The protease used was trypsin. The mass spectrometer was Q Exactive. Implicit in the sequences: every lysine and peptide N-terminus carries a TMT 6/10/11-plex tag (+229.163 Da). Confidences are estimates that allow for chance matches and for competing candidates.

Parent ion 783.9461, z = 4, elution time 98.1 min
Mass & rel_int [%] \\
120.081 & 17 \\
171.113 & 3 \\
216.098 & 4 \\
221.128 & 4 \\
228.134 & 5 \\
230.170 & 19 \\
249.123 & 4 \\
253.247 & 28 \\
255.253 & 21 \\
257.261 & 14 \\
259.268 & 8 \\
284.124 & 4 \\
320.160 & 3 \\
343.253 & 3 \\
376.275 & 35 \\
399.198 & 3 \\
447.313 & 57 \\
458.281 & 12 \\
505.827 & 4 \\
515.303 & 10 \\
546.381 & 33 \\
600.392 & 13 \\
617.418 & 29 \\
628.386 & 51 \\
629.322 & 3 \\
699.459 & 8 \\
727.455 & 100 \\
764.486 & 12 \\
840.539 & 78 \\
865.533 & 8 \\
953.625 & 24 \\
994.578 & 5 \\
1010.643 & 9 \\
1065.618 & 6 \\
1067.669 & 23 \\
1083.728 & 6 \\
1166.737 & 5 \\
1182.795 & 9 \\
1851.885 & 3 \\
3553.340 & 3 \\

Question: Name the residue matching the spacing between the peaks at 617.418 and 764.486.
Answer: The gap equals 147.068 and corresponds to phenylalanine (F), which has a residue mass of 147.068.

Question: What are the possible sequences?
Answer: LDGLVIIGGVTSNTDAAQLAETFAVAK
How sure: 99%

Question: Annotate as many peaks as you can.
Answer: 120.08 = immonium F; 171.11 = int(GL); 216.10 = int(NT); 221.13 = int(TF-CO); 228.13 = int(IGG); 230.17 = whole tag; 249.12 = int(TF); 320.16 = int(TFA); 343.25 = b1; 376.28 = y1; 447.31 = y2; 458.28 = b2; 515.30 = b3; 546.38 = y3; 600.39 = y4-NH3; 617.42 = y4; 628.39 = b4; 699.46 = a5; 727.46 = b5; 764.49 = y5; 840.54 = b6; 865.53 = y6; 953.63 = b7; 994.58 = y7; 1010.64 = b8; 1065.62 = y8; 1067.67 = b9; 1166.74 = b10

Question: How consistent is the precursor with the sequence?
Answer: Theoretical m/z = 783.9444, thus error = +2.2 ppm.

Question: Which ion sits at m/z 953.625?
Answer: That's b7 at m/z 953.625, in other words the first 7 residues (LDGLVII), charge 1+.

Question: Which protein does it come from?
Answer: Pyrophosphate--fructose 6-phosphate 1-phosphotransferase subunit alpha (PFP-ALPHA, A0A9D4WAF6, Pisum sativum), residues 181 to 207.

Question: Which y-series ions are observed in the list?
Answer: y1, y2, y3, y4, y5, y6, y7 and y8.